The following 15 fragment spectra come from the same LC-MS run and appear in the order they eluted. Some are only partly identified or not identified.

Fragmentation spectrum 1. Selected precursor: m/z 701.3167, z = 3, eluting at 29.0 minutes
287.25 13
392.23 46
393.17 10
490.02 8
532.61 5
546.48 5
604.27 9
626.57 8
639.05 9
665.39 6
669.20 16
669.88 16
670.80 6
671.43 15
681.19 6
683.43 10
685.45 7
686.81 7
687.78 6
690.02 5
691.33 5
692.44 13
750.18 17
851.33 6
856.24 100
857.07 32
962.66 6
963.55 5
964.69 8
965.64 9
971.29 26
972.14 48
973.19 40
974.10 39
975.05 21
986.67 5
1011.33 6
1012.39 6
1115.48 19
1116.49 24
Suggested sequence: (+304.21)-GRC(+57.02)ATAGIC(+57.02)C(+57.02)SPDGC(+57.02)R
Probability correct: 85%
Mods: a TMTpro tag on the N-terminus, carbamidomethylation on C3, carbamidomethylation on C9, carbamidomethylation on C10 and carbamidomethylation on C15
From protein: Oxytocin-neurophysin 1 (Oxt, P01179)
Residues whose order the peaks leave open: G1-I8, P12-D13, G14-C15
Identified fragments:
287.25 13 unassigned
392.23 46 y3
393.17 10 y3 13C
490.02 8 unassigned
532.61 5 unassigned
546.48 5 b8²⁺
604.27 9 y5
626.57 8 unassigned
639.05 9 unassigned
665.39 6 unassigned
669.20 16 unassigned
669.88 16 unassigned
670.80 6 unassigned
671.43 15 unassigned
681.19 6 unassigned
683.43 10 unassigned
685.45 7 unassigned
686.81 7 unassigned
687.78 6 unassigned
690.02 5 unassigned
691.33 5 y6
692.44 13 unassigned
750.18 17 b11²⁺
851.33 6 y7
856.24 100 b13²⁺
857.07 32 unassigned
962.66 6 unassigned
963.55 5 unassigned
964.69 8 b15²⁺
965.64 9 unassigned
971.29 26 unassigned
972.14 48 unassigned
973.19 40 unassigned
974.10 39 unassigned
975.05 21 unassigned
986.67 5 unassigned
1011.33 6 y8
1012.39 6 unassigned
1115.48 19 unassigned
1116.49 24 unassigned

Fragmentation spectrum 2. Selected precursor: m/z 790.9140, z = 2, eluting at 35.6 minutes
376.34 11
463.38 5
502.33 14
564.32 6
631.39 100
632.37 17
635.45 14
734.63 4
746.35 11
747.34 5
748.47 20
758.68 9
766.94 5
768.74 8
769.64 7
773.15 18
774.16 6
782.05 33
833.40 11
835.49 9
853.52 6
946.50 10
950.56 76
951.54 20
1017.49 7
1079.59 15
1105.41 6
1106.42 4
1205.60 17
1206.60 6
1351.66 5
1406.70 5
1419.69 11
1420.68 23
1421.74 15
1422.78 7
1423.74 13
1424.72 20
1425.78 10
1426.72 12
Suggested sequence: (+304.21)-ASTALSN(+0.98)EQQAR
Probability correct: 99%
Mods: a TMTpro tag on the N-terminus and deamidation on N7
From protein: Nucleoprotein TPR (Tpr, F1MA98)
Residues whose order the peaks leave open: Q9-A11
Identified fragments:
376.34 11 b1
463.38 5 b2
502.33 14 y4
564.32 6 b3
631.39 100 y5
632.37 17 y5 13C
635.45 14 b4
734.63 4 unassigned
746.35 11 y6
747.34 5 y6 13C
748.47 20 b5
758.68 9 unassigned
766.94 5 unassigned
768.74 8 unassigned
769.64 7 unassigned
773.15 18 unassigned
774.16 6 unassigned
782.05 33 precursor-H2O²⁺
833.40 11 y7
835.49 9 b6
853.52 6 unassigned
946.50 10 y8
950.56 76 b7
951.54 20 b7 13C
1017.49 7 y9
1079.59 15 b8
1105.41 6 unassigned
1106.42 4 unassigned
1205.60 17 y11
1206.60 6 y11 13C
1351.66 5 unassigned
1406.70 5 b11
1419.69 11 unassigned
1420.68 23 unassigned
1421.74 15 unassigned
1422.78 7 unassigned
1423.74 13 unassigned
1424.72 20 unassigned
1425.78 10 unassigned
1426.72 12 unassigned

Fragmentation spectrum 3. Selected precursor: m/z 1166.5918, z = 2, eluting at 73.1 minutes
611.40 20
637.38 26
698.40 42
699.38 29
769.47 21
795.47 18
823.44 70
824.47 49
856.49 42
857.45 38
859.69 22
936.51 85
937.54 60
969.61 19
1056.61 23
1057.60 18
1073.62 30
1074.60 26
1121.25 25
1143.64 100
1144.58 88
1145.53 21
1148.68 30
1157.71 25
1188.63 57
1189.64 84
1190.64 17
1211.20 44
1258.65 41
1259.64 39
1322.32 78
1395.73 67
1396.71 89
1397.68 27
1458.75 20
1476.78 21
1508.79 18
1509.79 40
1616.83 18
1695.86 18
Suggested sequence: (+304.21)-TC(+57.02)AWIHDSSLSASC(+57.02)K(+304.21) picked at isotope +1
Probability correct: 99%
Mods: a TMTpro tag on the N-terminus, carbamidomethylation on C2, carbamidomethylation on C14 and a TMTpro tag on K15
From protein: Prosaposin (Psap, P10960)
Residues whose order the peaks leave open: T1-A3, C14-K15
Identified fragments:
611.40 20 y2
637.38 26 b3
698.40 42 y3
699.38 29 unassigned
769.47 21 y4
795.47 18 a4
823.44 70 b4
824.47 49 unassigned
856.49 42 y5
857.45 38 unassigned
859.69 22 unassigned
936.51 85 b5
937.54 60 b5 13C
969.61 19 y6
1056.61 23 y7
1057.60 18 y7 13C
1073.62 30 b6
1074.60 26 b6 13C
1121.25 25 unassigned
1143.64 100 y8
1144.58 88 y8 13C
1145.53 21 unassigned
1148.68 30 unassigned
1157.71 25 unassigned
1188.63 57 b7
1189.64 84 unassigned
1190.64 17 unassigned
1211.20 44 unassigned
1258.65 41 y9
1259.64 39 y9 13C
1322.32 78 unassigned
1395.73 67 y10
1396.71 89 unassigned
1397.68 27 unassigned
1458.75 20 b10-NH3
1476.78 21 unassigned
1508.79 18 y11
1509.79 40 unassigned
1616.83 18 b12-NH3
1695.86 18 unassigned

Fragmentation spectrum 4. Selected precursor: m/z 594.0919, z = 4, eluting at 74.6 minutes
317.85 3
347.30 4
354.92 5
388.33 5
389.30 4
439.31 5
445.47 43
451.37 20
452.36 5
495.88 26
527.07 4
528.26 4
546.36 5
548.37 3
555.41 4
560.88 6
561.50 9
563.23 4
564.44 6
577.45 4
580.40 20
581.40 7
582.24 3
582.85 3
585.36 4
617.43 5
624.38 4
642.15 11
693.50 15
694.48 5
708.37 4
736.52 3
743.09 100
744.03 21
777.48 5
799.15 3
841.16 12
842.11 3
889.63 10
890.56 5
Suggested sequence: (+304.21)-LQAC(+57.02)C(+57.02)DK(+304.21)PVLQ(+0.98)K(+304.21)
Probability correct: 99%
Mods: a TMTpro tag on the N-terminus, carbamidomethylation on C4, carbamidomethylation on C5, a TMTpro tag on K7, deamidation on Q11 and a TMTpro tag on K12
From protein: Albumin (Alb, P02770)
Residues whose order the peaks leave open: L1-Q2, C5-K7, P8-V9
Identified fragments:
317.85 3 unassigned
347.30 4 y3²⁺
354.92 5 unassigned
388.33 5 unassigned
389.30 4 unassigned
439.31 5 unassigned
445.47 43 y5²⁺
451.37 20 y1
452.36 5 y1 13C
495.88 26 unassigned
527.07 4 unassigned
528.26 4 unassigned
546.36 5 b2
548.37 3 unassigned
555.41 4 unassigned
560.88 6 unassigned
561.50 9 unassigned
563.23 4 unassigned
564.44 6 unassigned
577.45 4 unassigned
580.40 20 y2
581.40 7 y2 13C
582.24 3 unassigned
582.85 3 unassigned
585.36 4 unassigned
617.43 5 b3
624.38 4 unassigned
642.15 11 unassigned
693.50 15 y3
694.48 5 y3 13C
708.37 4 unassigned
736.52 3 unassigned
743.09 100 b7²⁺
744.03 21 unassigned
777.48 5 b4
799.15 3 y8²⁺
841.16 12 b9²⁺
842.11 3 unassigned
889.63 10 y5
890.56 5 y5 13C

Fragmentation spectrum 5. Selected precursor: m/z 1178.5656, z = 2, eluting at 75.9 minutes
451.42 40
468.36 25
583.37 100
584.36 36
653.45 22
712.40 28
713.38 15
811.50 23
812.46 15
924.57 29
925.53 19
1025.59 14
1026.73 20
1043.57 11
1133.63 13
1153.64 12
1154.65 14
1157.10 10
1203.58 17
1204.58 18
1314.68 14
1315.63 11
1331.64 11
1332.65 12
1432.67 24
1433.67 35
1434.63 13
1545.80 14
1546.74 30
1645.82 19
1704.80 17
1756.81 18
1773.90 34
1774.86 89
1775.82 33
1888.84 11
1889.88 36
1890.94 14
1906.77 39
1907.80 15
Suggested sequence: (+304.21)-YN(+0.98)EVLTQC(+57.02)C(+57.02)TESDK(+304.21)
Probability correct: 99%
Mods: a TMTpro tag on the N-terminus, deamidation on N2, carbamidomethylation on C8, carbamidomethylation on C9 and a TMTpro tag on K14
From protein: Albumin (Alb, P02770)
Residues whose order the peaks leave open: C9-E11, S12-D13
Identified fragments:
451.42 40 y1
468.36 25 b1
583.37 100 b2
584.36 36 b2 13C
653.45 22 y3
712.40 28 b3
713.38 15 b3 13C
811.50 23 b4
812.46 15 b4 13C
924.57 29 b5
925.53 19 b5 13C
1025.59 14 b6
1026.73 20 unassigned
1043.57 11 y6
1133.63 13 unassigned
1153.64 12 b7
1154.65 14 unassigned
1157.10 10 unassigned
1203.58 17 y7
1204.58 18 unassigned
1314.68 14 y8-NH3
1315.63 11 y8-NH3 13C
1331.64 11 y8
1332.65 12 unassigned
1432.67 24 y9
1433.67 35 unassigned
1434.63 13 unassigned
1545.80 14 y10
1546.74 30 a10
1645.82 19 unassigned
1704.80 17 unassigned
1756.81 18 y12-NH3
1773.90 34 y12
1774.86 89 unassigned
1775.82 33 unassigned
1888.84 11 y13 or b13-NH3
1889.88 36 unassigned
1890.94 14 unassigned
1906.77 39 unassigned
1907.80 15 unassigned

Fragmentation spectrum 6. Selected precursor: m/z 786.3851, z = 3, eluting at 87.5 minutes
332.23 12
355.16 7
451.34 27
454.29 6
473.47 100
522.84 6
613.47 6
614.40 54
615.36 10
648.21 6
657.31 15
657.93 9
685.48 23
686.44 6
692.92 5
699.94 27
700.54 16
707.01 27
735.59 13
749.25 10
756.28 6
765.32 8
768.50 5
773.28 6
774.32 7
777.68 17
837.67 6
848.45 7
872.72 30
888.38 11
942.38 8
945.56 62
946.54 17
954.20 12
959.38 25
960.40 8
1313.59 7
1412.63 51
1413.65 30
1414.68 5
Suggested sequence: NGATQDWDAPQEVPYAYK(+304.21)
Probability correct: 99%
Mods: a TMTpro tag on K18
Residues whose order the peaks leave open: N1-W7, P10-E12
Identified fragments:
332.23 12 unassigned
355.16 7 unassigned
451.34 27 y1
454.29 6 b5-H2O
473.47 100 y5²⁺
522.84 6 y6²⁺
613.47 6 unassigned
614.40 54 y2
615.36 10 y2 13C
648.21 6 b12-H2O²⁺
657.31 15 b12²⁺
657.93 9 unassigned
685.48 23 y3
686.44 6 y3 13C
692.92 5 unassigned
699.94 27 y9²⁺
700.54 16 unassigned
707.01 27 b13²⁺
735.59 13 y10²⁺
749.25 10 unassigned
756.28 6 b7-NH3
765.32 8 unassigned
768.50 5 unassigned
773.28 6 b7
774.32 7 unassigned
777.68 17 unassigned
837.67 6 unassigned
848.45 7 y4
872.72 30 b16²⁺
888.38 11 b8
942.38 8 b9-NH3
945.56 62 y5
946.54 17 y5 13C
954.20 12 b17²⁺
959.38 25 b9
960.40 8 b9 13C
1313.59 7 b12
1412.63 51 b13
1413.65 30 b13 13C
1414.68 5 unassigned

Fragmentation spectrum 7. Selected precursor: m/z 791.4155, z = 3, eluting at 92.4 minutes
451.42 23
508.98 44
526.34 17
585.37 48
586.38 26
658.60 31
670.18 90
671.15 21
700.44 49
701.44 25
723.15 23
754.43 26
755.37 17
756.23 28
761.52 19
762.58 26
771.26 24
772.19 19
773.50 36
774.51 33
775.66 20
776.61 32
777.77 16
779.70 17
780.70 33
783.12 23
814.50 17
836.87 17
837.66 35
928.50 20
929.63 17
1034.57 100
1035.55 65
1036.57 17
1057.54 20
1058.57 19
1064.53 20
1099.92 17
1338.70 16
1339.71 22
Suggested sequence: (+304.21)-SSPVNSSAPLAEDIDPELAR
Probability correct: 90%
Mods: a TMTpro tag on the N-terminus
From protein: Hepatocyte growth factor-regulated tyrosine kinase substrate (Hgs, Q9JJ50)
Residues whose order the peaks leave open: S1-A8, P9-A11, P16-L18
Identified fragments:
451.42 23 a2
508.98 44 unassigned
526.34 17 unassigned
585.37 48 y5
586.38 26 unassigned
658.60 31 b11²⁺
670.18 90 y12²⁺
671.15 21 unassigned
700.44 49 y6
701.44 25 y6 13C
723.15 23 b12²⁺
754.43 26 unassigned
755.37 17 unassigned
756.23 28 unassigned
761.52 19 a5
762.58 26 unassigned
771.26 24 unassigned
772.19 19 unassigned
773.50 36 unassigned
774.51 33 unassigned
775.66 20 unassigned
776.61 32 unassigned
777.77 16 unassigned
779.70 17 unassigned
780.70 33 b13²⁺
783.12 23 unassigned
814.50 17 unassigned
836.87 17 b14²⁺
837.66 35 unassigned
928.50 20 y8
929.63 17 unassigned
1034.57 100 b8
1035.55 65 b8 13C
1036.57 17 unassigned
1057.54 20 y9
1058.57 19 unassigned
1064.53 20 b18²⁺
1099.92 17 b19²⁺
1338.70 16 y12
1339.71 22 unassigned

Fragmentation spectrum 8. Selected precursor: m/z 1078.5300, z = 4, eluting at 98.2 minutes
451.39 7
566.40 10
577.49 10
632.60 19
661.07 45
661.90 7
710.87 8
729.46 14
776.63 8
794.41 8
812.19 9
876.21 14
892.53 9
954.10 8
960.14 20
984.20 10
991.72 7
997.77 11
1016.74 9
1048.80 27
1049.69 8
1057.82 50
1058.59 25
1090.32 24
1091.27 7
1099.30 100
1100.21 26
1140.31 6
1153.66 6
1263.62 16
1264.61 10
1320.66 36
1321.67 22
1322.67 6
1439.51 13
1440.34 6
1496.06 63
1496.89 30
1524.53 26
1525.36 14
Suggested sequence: (+304.21)-GDEK(+304.21)DPAVMAQSEETPPEEDLLGPNC(+57.02)YYDK(+304.21) picked at isotope +1
Probability correct: 98%
Mods: a TMTpro tag on the N-terminus, a TMTpro tag on K4, carbamidomethylation on C26 and a TMTpro tag on K30
From protein: LSM family member 14B (Lsm14b, A0A0G2JZY0)
Residues whose order the peaks leave open: G1-D5, P6-V8, S12-E13, E14-T15, P16-L21, P24-C26
Identified fragments:
451.39 7 y1
566.40 10 y2
577.49 10 b5²⁺
632.60 19 y7²⁺
661.07 45 y8²⁺
661.90 7 unassigned
710.87 8 b8²⁺
729.46 14 y3
776.63 8 b9²⁺
794.41 8 unassigned
812.19 9 b10²⁺
876.21 14 b11²⁺
892.53 9 y4
954.10 8 unassigned
960.14 20 unassigned
984.20 10 b13²⁺
991.72 7 unassigned
997.77 11 unassigned
1016.74 9 unassigned
1048.80 27 b14²⁺ or y15-H2O²⁺
1049.69 8 unassigned
1057.82 50 y15²⁺
1058.59 25 unassigned
1090.32 24 b15-H2O²⁺
1091.27 7 unassigned
1099.30 100 b15²⁺
1100.21 26 unassigned
1140.31 6 unassigned
1153.66 6 b5
1263.62 16 y7
1264.61 10 y7 13C
1320.66 36 y8
1321.67 22 unassigned
1322.67 6 unassigned
1439.51 13 b21²⁺
1440.34 6 unassigned
1496.06 63 b22²⁺
1496.89 30 unassigned
1524.53 26 b23²⁺
1525.36 14 unassigned

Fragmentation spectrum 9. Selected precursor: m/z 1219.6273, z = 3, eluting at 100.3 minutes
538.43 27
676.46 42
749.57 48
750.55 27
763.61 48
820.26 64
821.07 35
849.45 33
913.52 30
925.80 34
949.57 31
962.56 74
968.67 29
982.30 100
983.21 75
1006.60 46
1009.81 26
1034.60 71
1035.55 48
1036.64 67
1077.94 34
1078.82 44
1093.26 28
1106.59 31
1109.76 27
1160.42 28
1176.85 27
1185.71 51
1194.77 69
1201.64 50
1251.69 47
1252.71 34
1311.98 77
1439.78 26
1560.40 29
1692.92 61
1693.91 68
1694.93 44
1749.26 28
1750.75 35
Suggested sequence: (+304.21)-NSPMAQTPPC(+57.02)HLPNIPGVTSPGALMEDSK(+304.21) picked at isotope +2
Probability correct: 80%
Alternative assignments: (+304.21)-NSPMAQTPPC(+57.02)HLPN(+0.98)IPGVTSPGALMEDSK(+304.21) picked at isotope +1 (5%)
The extra dalton could be deamidation or an isotope peak.
From protein: Eukaryotic translation initiation factor 4E binding protein 2 (Eif4ebp2, A0A8I6A0I3)
Identified fragments (best match):
538.43 27 y2
676.46 42 unassigned
749.57 48 unassigned
750.55 27 unassigned
763.61 48 b11²⁺
820.26 64 b12²⁺
821.07 35 unassigned
849.45 33 unassigned
913.52 30 y5
925.80 34 b14²⁺
949.57 31 unassigned
962.56 74 unassigned
968.67 29 y25-H2O³⁺
982.30 100 b15²⁺
983.21 75 unassigned
1006.60 46 unassigned
1009.81 26 unassigned
1034.60 71 b7
1035.55 48 b7 13C
1036.64 67 unassigned
1077.94 34 unassigned
1078.82 44 unassigned
1093.26 28 unassigned
1106.59 31 unassigned
1109.76 27 unassigned
1160.42 28 unassigned
1176.85 27 unassigned
1185.71 51 unassigned
1194.77 69 unassigned
1201.64 50 unassigned
1251.69 47 y9
1252.71 34 y9 13C
1311.98 77 unassigned
1439.78 26 y11
1560.40 29 unassigned
1692.92 61 y14
1693.91 68 y14 13C
1694.93 44 unassigned
1749.26 28 unassigned
1750.75 35 unassigned

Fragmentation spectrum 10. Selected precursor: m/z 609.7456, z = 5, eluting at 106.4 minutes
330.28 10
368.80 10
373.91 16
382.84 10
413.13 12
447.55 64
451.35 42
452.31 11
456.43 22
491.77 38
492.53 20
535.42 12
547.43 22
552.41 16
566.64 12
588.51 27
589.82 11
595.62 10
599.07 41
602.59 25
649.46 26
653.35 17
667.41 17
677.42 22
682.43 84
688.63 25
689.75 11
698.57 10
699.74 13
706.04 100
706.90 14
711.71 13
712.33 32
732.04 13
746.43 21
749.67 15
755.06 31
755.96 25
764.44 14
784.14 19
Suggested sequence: (+304.21)-AATESFASDPILYRPVAVALDTK(+304.21) picked at isotope +1
Probability correct: 85%
Mods: a TMTpro tag on the N-terminus and a TMTpro tag on K23
Residues whose order the peaks leave open: A1-E4, F6-L20
Identified fragments:
330.28 10 unassigned
368.80 10 unassigned
373.91 16 unassigned
382.84 10 unassigned
413.13 12 unassigned
447.55 64 unassigned
451.35 42 y1
452.31 11 y1 13C
456.43 22 unassigned
491.77 38 unassigned
492.53 20 unassigned
535.42 12 y2-NH3 or b8²⁺
547.43 22 unassigned
552.41 16 y2
566.64 12 unassigned
588.51 27 unassigned
589.82 11 unassigned
595.62 10 unassigned
599.07 41 unassigned
602.59 25 unassigned
649.46 26 y3-H2O or a4
653.35 17 unassigned
667.41 17 y3
677.42 22 b4
682.43 84 unassigned
688.63 25 unassigned
689.75 11 unassigned
698.57 10 unassigned
699.74 13 unassigned
706.04 100 unassigned
706.90 14 unassigned
711.71 13 unassigned
712.33 32 unassigned
732.04 13 unassigned
746.43 21 b5-H2O
749.67 15 unassigned
755.06 31 unassigned
755.96 25 unassigned
764.44 14 b5
784.14 19 unassigned

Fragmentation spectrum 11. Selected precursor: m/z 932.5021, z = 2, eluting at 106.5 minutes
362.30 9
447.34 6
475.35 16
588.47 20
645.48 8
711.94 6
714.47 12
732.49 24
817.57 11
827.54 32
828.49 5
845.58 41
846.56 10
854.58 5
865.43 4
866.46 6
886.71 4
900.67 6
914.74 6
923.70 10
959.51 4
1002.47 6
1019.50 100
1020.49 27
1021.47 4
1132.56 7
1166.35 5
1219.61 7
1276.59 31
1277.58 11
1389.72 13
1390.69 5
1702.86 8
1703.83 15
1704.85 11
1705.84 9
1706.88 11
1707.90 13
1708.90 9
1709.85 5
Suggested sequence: (+304.21)-GLIGSIPGPFGEEMR
Probability correct: 99%
Mods: a TMTpro tag on the N-terminus
From protein: Acid ceramidase (Asah1, Q6P7S1)
Residues whose order the peaks leave open: P7-G8, P9-R15
Identified fragments:
362.30 9 b1
447.34 6 a2
475.35 16 b2
588.47 20 b3
645.48 8 b4
711.94 6 unassigned
714.47 12 b5-H2O
732.49 24 b5
817.57 11 a6
827.54 32 b6-H2O
828.49 5 b6-H2O 13C
845.58 41 b6
846.56 10 b6 13C
854.58 5 unassigned
865.43 4 y7
866.46 6 unassigned
886.71 4 unassigned
900.67 6 unassigned
914.74 6 a7
923.70 10 precursor-H2O²⁺
959.51 4 unassigned
1002.47 6 y9-NH3
1019.50 100 y9
1020.49 27 y9 13C
1021.47 4 unassigned
1132.56 7 y10
1166.35 5 unassigned
1219.61 7 y11
1276.59 31 y12
1277.58 11 y12 13C
1389.72 13 y13
1390.69 5 y13 13C
1702.86 8 unassigned
1703.83 15 unassigned
1704.85 11 unassigned
1705.84 9 unassigned
1706.88 11 unassigned
1707.90 13 unassigned
1708.90 9 unassigned
1709.85 5 unassigned

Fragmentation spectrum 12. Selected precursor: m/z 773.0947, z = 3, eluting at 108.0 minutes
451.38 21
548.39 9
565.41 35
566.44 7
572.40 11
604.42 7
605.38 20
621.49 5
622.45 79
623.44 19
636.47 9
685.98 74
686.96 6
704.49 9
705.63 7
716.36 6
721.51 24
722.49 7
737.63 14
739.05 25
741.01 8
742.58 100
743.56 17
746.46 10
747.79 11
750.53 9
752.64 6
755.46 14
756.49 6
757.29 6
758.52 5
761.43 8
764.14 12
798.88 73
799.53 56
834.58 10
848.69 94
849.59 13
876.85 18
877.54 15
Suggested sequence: (+304.21)-TYSWDN(+0.98)AQVILVGNK(+304.21)
Probability correct: 85%
Mods: a TMTpro tag on the N-terminus, deamidation on N6 and a TMTpro tag on K15
Residues whose order the peaks leave open: T1-A7
Identified fragments:
451.38 21 y1
548.39 9 y2-NH3
565.41 35 y2
566.44 7 y2 13C
572.40 11 b7²⁺
604.42 7 y3-H2O
605.38 20 y3-NH3
621.49 5 unassigned
622.45 79 y3
623.44 19 unassigned
636.47 9 b8²⁺
685.98 74 b9²⁺
686.96 6 unassigned
704.49 9 y4-NH3
705.63 7 unassigned
716.36 6 unassigned
721.51 24 y4
722.49 7 y4 13C
737.63 14 unassigned
739.05 25 unassigned
741.01 8 unassigned
742.58 100 b10²⁺
743.56 17 unassigned
746.46 10 unassigned
747.79 11 unassigned
750.53 9 unassigned
752.64 6 unassigned
755.46 14 unassigned
756.49 6 unassigned
757.29 6 unassigned
758.52 5 unassigned
761.43 8 unassigned
764.14 12 unassigned
798.88 73 b11²⁺
799.53 56 unassigned
834.58 10 y5
848.69 94 b12²⁺
849.59 13 unassigned
876.85 18 unassigned
877.54 15 unassigned

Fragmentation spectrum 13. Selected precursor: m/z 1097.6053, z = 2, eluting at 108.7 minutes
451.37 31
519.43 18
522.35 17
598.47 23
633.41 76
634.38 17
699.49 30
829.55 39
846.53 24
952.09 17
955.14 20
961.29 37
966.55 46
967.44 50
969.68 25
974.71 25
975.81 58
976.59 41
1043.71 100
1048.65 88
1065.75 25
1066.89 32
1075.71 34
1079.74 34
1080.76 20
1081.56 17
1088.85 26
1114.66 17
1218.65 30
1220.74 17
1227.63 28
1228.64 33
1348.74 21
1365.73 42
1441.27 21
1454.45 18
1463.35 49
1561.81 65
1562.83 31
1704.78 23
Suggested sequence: (+304.21)-TLNPVFN(+0.98)EQFTFK(+304.21)
Probability correct: 85%
Mods: a TMTpro tag on the N-terminus, deamidation on N7 and a TMTpro tag on K13
From protein: Synaptotagmin-1 (Syt1, P21707)
Residues whose order the peaks leave open: T1-L2, P4-V5, N7-E8
Identified fragments:
451.37 31 y1
519.43 18 b2
522.35 17 unassigned
598.47 23 y2
633.41 76 b3
634.38 17 b3 13C
699.49 30 y3
829.55 39 b5
846.53 24 y4
952.09 17 unassigned
955.14 20 unassigned
961.29 37 unassigned
966.55 46 unassigned
967.44 50 unassigned
969.68 25 unassigned
974.71 25 y5
975.81 58 unassigned
976.59 41 unassigned
1043.71 100 unassigned
1048.65 88 unassigned
1065.75 25 unassigned
1066.89 32 unassigned
1075.71 34 unassigned
1079.74 34 unassigned
1080.76 20 unassigned
1081.56 17 unassigned
1088.85 26 precursor-H2O²⁺
1114.66 17 unassigned
1218.65 30 y7
1220.74 17 b8
1227.63 28 unassigned
1228.64 33 unassigned
1348.74 21 b9
1365.73 42 y8
1441.27 21 unassigned
1454.45 18 unassigned
1463.35 49 unassigned
1561.81 65 y10
1562.83 31 y10 13C
1704.78 23 unassigned

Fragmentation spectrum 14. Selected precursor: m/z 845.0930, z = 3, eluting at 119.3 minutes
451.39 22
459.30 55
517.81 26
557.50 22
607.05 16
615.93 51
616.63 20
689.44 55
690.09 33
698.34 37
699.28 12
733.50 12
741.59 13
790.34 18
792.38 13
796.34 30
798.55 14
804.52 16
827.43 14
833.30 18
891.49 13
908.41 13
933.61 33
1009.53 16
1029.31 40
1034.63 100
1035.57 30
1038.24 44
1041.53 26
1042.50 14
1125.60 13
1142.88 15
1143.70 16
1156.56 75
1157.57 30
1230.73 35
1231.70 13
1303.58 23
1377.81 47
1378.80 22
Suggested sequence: (+304.21)-LDLSAETPVFPGNGDEQPLTE
Probability correct: 90%
Mods: a TMTpro tag on the N-terminus
From protein: Pro-opiomelanocortin (Pomc, P01194)
Residues whose order the peaks leave open: L1-S4, P8-V9, P11-Q17, P18-E21
Identified fragments:
451.39 22 unassigned
459.30 55 y4
517.81 26 b7²⁺
557.50 22 unassigned
607.05 16 unassigned
615.93 51 b9²⁺
616.63 20 unassigned
689.44 55 b10²⁺
690.09 33 unassigned
698.34 37 y6-H2O
699.28 12 y6-H2O 13C
733.50 12 b4
741.59 13 unassigned
790.34 18 unassigned
792.38 13 unassigned
796.34 30 unassigned
798.55 14 unassigned
804.52 16 b5
827.43 14 unassigned
833.30 18 unassigned
891.49 13 unassigned
908.41 13 unassigned
933.61 33 b6
1009.53 16 unassigned
1029.31 40 b17-H2O²⁺
1034.63 100 b7
1035.57 30 b7 13C
1038.24 44 b17²⁺
1041.53 26 y10-H2O
1042.50 14 y10-H2O 13C
1125.60 13 unassigned
1142.88 15 unassigned
1143.70 16 unassigned
1156.56 75 y11
1157.57 30 y11 13C
1230.73 35 b9
1231.70 13 b9 13C
1303.58 23 y12
1377.81 47 b10
1378.80 22 b10 13C

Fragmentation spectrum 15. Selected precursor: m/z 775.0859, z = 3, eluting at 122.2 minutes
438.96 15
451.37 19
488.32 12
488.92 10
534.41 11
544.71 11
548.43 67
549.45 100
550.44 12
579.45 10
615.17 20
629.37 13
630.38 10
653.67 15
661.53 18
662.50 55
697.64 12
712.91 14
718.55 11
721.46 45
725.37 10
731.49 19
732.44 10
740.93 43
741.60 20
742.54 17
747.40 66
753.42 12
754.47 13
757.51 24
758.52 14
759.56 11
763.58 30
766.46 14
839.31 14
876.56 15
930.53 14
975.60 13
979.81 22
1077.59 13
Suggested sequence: (+304.21)-LGN(+0.98)TQGVISAFSTIMSVHR
Probability correct: 75%
Alternative assignments: (+304.21)-LGNTQ(+0.98)GVISAFSTIMSVHR (10%)
These differ only in where the modification sits.
Identified fragments (best match):
438.96 15 unassigned
451.37 19 unassigned
488.32 12 unassigned
488.92 10 unassigned
534.41 11 unassigned
544.71 11 unassigned
548.43 67 unassigned
549.45 100 unassigned
550.44 12 unassigned
579.45 10 unassigned
615.17 20 unassigned
629.37 13 y5
630.38 10 unassigned
653.67 15 unassigned
661.53 18 unassigned
662.50 55 unassigned
697.64 12 b11²⁺
712.91 14 unassigned
718.55 11 unassigned
721.46 45 unassigned
725.37 10 y6-NH3
731.49 19 unassigned
732.44 10 unassigned
740.93 43 b12²⁺
741.60 20 unassigned
742.54 17 unassigned
747.40 66 unassigned
753.42 12 unassigned
754.47 13 unassigned
757.51 24 unassigned
758.52 14 unassigned
759.56 11 unassigned
763.58 30 unassigned
766.46 14 unassigned
839.31 14 unassigned
876.56 15 b6
930.53 14 y8
975.60 13 b7
979.81 22 unassigned
1077.59 13 y9

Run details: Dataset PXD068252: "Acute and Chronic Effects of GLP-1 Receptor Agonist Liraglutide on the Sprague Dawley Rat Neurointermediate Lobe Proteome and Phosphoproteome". The material is from Rattus norvegicus. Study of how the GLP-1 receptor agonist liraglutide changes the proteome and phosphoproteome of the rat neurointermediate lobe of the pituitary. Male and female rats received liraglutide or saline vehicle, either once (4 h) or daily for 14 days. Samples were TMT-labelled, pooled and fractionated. Sample details: material: neurointermediate lobe of pituitary; strain: Sprague Dawley; fraction: 12. Protein digestion was performed with trypsin. MS/MS on Orbitrap Fusion Lumos, fragmentation by CID. The fragment scans are low resolution (about ±0.5 m/z).